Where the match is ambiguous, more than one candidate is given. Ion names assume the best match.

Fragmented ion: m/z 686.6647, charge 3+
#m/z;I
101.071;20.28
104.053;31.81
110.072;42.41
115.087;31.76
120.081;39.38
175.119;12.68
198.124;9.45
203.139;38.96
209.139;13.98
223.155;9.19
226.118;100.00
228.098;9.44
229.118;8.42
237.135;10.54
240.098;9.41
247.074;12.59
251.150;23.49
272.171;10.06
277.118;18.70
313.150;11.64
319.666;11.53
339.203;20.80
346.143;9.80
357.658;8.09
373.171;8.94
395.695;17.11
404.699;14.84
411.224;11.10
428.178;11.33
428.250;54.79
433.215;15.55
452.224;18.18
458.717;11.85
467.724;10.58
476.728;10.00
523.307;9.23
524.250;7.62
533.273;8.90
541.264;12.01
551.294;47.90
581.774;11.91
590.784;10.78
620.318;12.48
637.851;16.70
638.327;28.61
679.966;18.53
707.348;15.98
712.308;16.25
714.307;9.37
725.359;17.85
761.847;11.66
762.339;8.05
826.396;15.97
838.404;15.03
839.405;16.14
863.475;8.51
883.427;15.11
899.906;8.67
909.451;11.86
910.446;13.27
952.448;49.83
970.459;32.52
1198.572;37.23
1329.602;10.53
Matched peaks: y2 +LA = 203.139 | y4 +PQ = 428.250 | b2 +HL = 251.150 | b4 +SN = 452.224 | b5 +V = 551.294 | b6 +S = 638.327 | b6²⁺ = 319.666 | b7 +S = 725.359 | b9 +TG = 883.427 | b10 +S = 970.459 | b12 +ID = 1198.572 | b13 +M = 1329.602 | y4-NH3 = 411.224 | b6-H2O = 620.318 | b7-H2O = 707.348 | b8-H2O²⁺ = 404.699 | b9-H2O²⁺ = 433.215 | b10-H2O = 952.448 | b10-H2O²⁺ = 476.728 | b12-H2O²⁺ = 590.784 | a2 = 223.155 | internal-PQ-CO = 198.124 | internal-PQ = 226.118 | internal-ID = 229.118 | internal-DM = 247.074 | internal-SPQ = 313.150 | internal-PQL = 339.203 | internal-DMV = 346.143 | internal-GSID = 373.171 | internal-DSPQ = 428.178 | Imm-Q = 101.071 | Imm-M = 104.053 | Imm-H = 110.072
Peptide: HLSNVSSTGSIDMVDSPQLA (confident)
Formula: C85H140N24O33S
Theoretical neutral mass: 2056.9735 Da
Precursor error: -0.6 ppm
Explained intensity: 65%
Backbone bonds with an ion: 11 of 19
Source protein: Microtubule-associated protein tau (MAPT, P10636)
Protein positions: 724-743
Species: Homo sapiens
Neutral mass: 2056.972 Da
Specificity: one end was not made by the enzyme

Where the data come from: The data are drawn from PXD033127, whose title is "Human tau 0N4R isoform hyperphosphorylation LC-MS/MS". Derived from Homo sapiens. Sample details: material: recombinant tau 0N4R protein; genotype: wild type tau; treatment: PKA then GSK-3beta phosphorylation. Protein cleavage by trypsin. Which instrument? Q Exactive.